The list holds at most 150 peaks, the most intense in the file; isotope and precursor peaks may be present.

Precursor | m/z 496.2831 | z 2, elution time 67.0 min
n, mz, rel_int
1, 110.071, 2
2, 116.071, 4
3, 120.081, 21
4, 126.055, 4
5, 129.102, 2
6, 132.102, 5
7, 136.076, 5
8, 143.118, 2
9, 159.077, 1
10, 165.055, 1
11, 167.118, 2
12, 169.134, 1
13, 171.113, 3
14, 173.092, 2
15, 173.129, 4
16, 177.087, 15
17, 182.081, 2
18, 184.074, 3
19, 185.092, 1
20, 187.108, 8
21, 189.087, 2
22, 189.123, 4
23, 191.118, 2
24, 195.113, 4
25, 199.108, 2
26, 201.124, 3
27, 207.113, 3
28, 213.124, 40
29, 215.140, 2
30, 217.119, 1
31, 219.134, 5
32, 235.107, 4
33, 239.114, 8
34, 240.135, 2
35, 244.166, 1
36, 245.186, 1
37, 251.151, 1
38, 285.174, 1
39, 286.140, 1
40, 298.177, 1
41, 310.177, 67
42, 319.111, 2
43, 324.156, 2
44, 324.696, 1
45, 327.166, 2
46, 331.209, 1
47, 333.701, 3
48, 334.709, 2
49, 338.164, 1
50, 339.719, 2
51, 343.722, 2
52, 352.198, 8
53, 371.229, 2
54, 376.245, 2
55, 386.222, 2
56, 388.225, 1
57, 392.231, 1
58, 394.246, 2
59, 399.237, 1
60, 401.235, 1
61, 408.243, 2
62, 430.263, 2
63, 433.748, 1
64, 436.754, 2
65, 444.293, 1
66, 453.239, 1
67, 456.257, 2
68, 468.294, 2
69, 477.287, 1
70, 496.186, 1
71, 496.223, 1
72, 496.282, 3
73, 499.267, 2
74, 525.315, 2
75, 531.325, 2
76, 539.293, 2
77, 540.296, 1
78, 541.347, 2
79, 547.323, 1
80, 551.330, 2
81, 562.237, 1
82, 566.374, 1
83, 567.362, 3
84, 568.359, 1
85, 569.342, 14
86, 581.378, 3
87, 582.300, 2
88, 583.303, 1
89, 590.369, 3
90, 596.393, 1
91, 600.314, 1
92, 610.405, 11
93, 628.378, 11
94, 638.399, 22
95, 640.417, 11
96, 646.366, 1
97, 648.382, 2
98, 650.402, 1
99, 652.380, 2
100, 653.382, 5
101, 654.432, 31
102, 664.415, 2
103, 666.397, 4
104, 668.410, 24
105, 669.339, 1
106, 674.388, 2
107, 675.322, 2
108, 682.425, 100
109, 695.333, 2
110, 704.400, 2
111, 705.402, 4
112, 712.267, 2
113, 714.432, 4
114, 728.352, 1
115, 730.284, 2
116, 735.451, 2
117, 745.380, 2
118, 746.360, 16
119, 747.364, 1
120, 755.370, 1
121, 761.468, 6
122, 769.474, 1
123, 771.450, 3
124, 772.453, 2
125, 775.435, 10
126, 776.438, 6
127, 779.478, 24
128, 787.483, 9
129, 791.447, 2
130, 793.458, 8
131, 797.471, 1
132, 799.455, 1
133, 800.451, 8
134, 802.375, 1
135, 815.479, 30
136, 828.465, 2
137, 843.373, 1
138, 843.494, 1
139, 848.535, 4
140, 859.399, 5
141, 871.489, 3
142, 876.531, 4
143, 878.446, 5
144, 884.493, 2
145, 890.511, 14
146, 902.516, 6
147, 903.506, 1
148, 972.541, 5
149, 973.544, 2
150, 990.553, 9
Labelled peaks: 177.087 = y2; 324.156 = y3; 793.458 = y7; 890.511 = y8; 199.108 = b2; 456.257 = b4; 569.342 = b5; 285.174 = b5(2+); 668.410 = b6; 334.709 = b6(2+); 815.479 = b7; 408.243 = b7(2+); 902.516 = b8; 159.077 = y2-H2O; 388.225 = y7-H2O(2+); 436.754 = y8-H2O(2+); 551.330 = b5-H2O; 650.402 = b6-H2O; 797.471 = b7-H2O; 399.237 = b7-H2O(2+); 884.493 = b8-H2O; 171.113 = a2; 541.347 = a5; 640.417 = a6; 787.483 = a7; 496.282 = prec(2+); 468.294 = internal PTRL; 567.362 = internal PTRLV; 714.432 = internal PTRLVF; 120.081 = immonium F
Peptide call: TPTRLVFSA
Match confidence: 99%
Lower-ranked matches: none
Formula: C45H74N12O13
Calculated mass: 990.5498 Da
Bond coverage: 7 of 8
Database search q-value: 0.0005
Protein: Integrin beta-4 (ITGB4, P16144)
Location: 1530-1538
Species: Homo sapiens
Order not shown by the fragments: T3-R4
Probably co-isolated: THIFTSDGL, 2+, precursor 495.75. Ions: 132.102 = y1; 189.123 = y2; 239.114 = b2; 352.198 = b3; 499.267 = b4; 600.314 = b5; 802.375 = b7; 859.399 = b8

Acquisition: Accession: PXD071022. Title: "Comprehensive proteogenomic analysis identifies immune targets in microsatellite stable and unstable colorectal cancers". Taxonomy: Homo sapiens. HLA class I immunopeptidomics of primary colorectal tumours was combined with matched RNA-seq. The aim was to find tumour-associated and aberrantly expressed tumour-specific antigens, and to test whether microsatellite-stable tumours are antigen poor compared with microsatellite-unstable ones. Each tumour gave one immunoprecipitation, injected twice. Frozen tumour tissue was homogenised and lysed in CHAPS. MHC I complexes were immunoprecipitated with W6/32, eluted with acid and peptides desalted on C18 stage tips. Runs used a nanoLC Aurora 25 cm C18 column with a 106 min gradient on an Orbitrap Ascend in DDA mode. The sample: material: primary tumor tissue (colon); clinical group: colorectal adenocarcinoma; extract: HLA class I peptides (W6/32 immunoprecipitation). Proteolytic digestion was not part of the sample preparation. Note that the instrument was Orbitrap Ascend.